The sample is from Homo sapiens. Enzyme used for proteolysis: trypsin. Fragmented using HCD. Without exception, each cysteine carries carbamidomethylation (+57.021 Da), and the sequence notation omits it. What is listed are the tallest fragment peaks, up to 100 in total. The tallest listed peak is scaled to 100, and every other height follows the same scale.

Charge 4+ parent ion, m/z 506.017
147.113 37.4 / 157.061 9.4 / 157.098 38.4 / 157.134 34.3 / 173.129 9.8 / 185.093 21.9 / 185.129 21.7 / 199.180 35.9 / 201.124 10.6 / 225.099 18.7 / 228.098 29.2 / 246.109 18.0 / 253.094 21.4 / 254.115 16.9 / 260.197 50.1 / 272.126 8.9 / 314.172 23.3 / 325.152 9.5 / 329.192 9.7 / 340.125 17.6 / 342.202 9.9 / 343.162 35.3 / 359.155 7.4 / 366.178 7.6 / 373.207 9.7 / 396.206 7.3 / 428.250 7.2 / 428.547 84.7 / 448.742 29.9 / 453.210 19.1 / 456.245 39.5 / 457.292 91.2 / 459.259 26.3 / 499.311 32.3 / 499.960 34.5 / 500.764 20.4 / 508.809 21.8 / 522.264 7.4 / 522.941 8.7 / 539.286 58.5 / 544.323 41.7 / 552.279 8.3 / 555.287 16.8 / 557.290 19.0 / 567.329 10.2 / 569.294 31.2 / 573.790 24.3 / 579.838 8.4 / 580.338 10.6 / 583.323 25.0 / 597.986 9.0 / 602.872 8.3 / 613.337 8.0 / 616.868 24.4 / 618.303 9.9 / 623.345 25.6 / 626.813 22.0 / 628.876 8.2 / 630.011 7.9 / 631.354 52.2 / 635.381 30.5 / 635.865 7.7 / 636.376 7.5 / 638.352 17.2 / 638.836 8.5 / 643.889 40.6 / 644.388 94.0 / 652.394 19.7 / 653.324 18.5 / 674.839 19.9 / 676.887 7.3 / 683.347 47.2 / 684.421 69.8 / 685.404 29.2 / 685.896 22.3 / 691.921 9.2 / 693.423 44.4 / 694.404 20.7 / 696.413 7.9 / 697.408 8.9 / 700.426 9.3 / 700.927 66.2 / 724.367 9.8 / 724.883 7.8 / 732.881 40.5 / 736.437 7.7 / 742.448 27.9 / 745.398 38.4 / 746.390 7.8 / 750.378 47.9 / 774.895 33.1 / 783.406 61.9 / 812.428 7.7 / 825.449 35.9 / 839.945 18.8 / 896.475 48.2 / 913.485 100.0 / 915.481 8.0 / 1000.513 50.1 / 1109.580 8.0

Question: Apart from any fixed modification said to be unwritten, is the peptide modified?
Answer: None to report.

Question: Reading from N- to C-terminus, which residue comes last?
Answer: K, lysine.

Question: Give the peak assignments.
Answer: y1 at 147.113, y4 at 457.292, y5 at 544.323, y6 at 631.354, y7 at 745.398, y7^2 at 373.207, y9 at 913.485, y10 at 1000.513, y10^2 at 500.764, y11^2 at 569.294, y12^2 at 626.813, y13^2 at 683.347, y14^2 at 732.881, y15^2 at 783.406, y16^2 at 839.945, b2 at 185.093, b3 at 272.126, b4 at 343.162, b5 at 456.245, b6 at 557.290, b13^2 at 638.836, y6-H2O at 613.337, y9-NH3 at 896.475, y12-NH3^2 at 618.303, y13-NH3^2 at 674.839, y14-NH3^2 at 724.367, y15-NH3^2 at 774.895, b3-H2O at 254.115, b4-H2O at 325.152, b6-H2O at 539.286, b7-H2O at 638.352, a2 at 157.098, a5 at 428.250, int(AI-CO) at 157.134, int(TV-CO) at 173.129, int(AI) at 185.129, int(TV) at 201.124, int(HS) at 225.099, int(SSA-H2O) at 228.098, int(SSA) at 246.109, int(DH) at 253.094, int(DHS) at 340.125, int(IDH) at 366.178, int(IDHS) at 453.210

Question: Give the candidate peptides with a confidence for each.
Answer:
#1 PSSAITVIDHSPANSSPRGK, 0.99

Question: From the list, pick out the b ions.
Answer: b2, b3, b4, b5, b6 and b13.